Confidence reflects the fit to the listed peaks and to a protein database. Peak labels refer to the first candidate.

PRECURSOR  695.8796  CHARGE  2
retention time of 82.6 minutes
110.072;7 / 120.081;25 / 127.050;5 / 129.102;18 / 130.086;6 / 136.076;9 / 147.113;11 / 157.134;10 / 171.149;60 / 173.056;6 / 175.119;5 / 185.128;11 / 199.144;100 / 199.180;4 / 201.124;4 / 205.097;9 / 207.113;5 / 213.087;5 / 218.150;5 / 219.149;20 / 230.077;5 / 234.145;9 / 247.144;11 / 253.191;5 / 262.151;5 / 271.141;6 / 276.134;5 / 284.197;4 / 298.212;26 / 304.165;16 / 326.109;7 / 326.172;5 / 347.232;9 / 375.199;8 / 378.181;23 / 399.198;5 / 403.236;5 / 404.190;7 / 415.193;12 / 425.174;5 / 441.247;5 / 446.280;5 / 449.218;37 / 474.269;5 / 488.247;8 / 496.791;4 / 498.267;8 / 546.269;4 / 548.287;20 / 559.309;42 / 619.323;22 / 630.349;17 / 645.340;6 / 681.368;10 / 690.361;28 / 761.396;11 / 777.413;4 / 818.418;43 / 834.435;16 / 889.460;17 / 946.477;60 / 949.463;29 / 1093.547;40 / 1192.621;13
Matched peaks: y1 +K = 147.11 | y2 +A = 218.15 | y3 +C(+57.02) = 378.18 | y4 +A = 449.22 | y5 +V = 548.29 | y6 +A = 619.32 | y7 +A = 690.36 | y8 +A = 761.40 | y9 +G = 818.42 | y10 +A = 889.46 | y11 +G = 946.48 | y12 +F = 1093.55 | y13 +V = 1192.62 | b2 +VV = 199.14 | b3 +V = 298.21 | y1-H2O = 129.10 | y1-NH3 = 130.09 | y2-NH3 = 201.12 | a2 = 171.15 | int. FG = 205.10 | int. VF-CO = 219.15 | int. VF = 247.14 | int. AGAA = 271.14 | int. FGA = 276.13 | int. VFG = 304.17 | int. VVFG = 403.24 | F immonium = 120.08
Sequence: VVVFGAGAAAVAC(+57.02)AK
Conf.: secure
Lower-ranked matches: nothing close
Chemical formula: C62H103N17O17S; Matched intensity: 67%; Precursor neutral mass: 1389.745 Da; Stretches of unproven order: none

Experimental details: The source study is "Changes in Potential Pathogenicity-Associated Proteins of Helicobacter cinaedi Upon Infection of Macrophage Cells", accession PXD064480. The sample is from Helicobacter cinaedi CCUG 18818 = ATCC BAA-847. Experimental condition: strain: ATCC BAA-847. Proteins were cut into peptides with trypsin. Mass spectrometer: Q Exactive HF.